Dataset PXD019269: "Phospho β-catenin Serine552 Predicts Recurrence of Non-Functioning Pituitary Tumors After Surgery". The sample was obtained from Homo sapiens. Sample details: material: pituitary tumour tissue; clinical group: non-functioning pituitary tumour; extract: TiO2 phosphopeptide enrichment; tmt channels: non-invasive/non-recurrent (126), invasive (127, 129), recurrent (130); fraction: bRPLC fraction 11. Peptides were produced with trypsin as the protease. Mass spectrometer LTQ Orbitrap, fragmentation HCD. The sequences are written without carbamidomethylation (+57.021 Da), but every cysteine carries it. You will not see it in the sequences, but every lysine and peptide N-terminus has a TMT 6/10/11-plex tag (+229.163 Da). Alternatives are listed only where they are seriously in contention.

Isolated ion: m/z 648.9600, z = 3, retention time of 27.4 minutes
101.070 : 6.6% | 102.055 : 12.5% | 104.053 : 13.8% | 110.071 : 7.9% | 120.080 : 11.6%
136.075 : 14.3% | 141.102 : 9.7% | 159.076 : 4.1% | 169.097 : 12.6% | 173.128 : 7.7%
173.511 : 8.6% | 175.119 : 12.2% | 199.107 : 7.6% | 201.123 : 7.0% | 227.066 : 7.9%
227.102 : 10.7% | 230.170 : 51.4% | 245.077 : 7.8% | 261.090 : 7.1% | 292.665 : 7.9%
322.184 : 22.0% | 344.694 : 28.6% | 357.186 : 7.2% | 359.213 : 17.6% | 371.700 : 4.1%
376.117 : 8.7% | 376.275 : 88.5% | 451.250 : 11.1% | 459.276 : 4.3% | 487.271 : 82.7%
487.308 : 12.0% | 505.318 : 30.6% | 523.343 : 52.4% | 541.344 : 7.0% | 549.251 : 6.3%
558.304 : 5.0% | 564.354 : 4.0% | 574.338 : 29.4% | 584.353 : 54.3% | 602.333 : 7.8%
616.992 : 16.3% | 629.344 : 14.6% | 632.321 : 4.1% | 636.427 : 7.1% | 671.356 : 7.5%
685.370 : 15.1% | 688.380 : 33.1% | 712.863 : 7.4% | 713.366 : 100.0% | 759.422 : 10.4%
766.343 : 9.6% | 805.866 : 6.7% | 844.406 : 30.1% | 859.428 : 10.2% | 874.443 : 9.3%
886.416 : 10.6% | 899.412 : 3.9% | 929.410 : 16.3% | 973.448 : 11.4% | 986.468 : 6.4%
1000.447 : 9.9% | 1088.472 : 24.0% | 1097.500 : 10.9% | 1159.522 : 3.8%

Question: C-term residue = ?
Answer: The residue is lysine (K).

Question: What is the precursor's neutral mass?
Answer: Evaluating 3 × (m/z − 1.00728) gives 1943.858 Da.

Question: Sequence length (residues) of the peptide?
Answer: Peptide length = 12 residues.

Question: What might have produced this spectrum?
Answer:
1. EQPEMEDANS[Phospho]EK - 99%

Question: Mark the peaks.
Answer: 101.070: imm Q | 102.055: imm E | 104.053: imm M | 199.107: int(PE-CO) | 227.066: int(ED-H2O) | 227.102: int(PE) | 230.170: cleaved tag | 245.077: int(ED) | 261.090: int(EM) | 344.694: y4-H3PO4 2+ | 359.213: b1 | 376.117: int(MED) | 376.275: y1 | 459.276: a2 | 487.271: b2 | 487.308: y2-H2O | 505.318: y2 | 574.338: y3-H3PO4 | 685.370: a4 | 688.380: y4-H3PO4 | 713.366: b4 | 759.422: y5-H3PO4 | 844.406: b5 | 874.443: y6-H3PO4 | 973.448: b6 | 1088.472: b7 | 1159.522: b8

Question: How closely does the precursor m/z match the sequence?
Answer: The expected m/z is 648.9603, making the error -0.4 ppm.

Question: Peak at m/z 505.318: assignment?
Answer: The ion observed at m/z 505.318 is y2. It represents the last 2 residues (EK), charge 1+.

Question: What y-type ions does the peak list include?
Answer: y1 and y2.

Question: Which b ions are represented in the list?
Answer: b1, b2, b4, b5, b6, b7 and b8.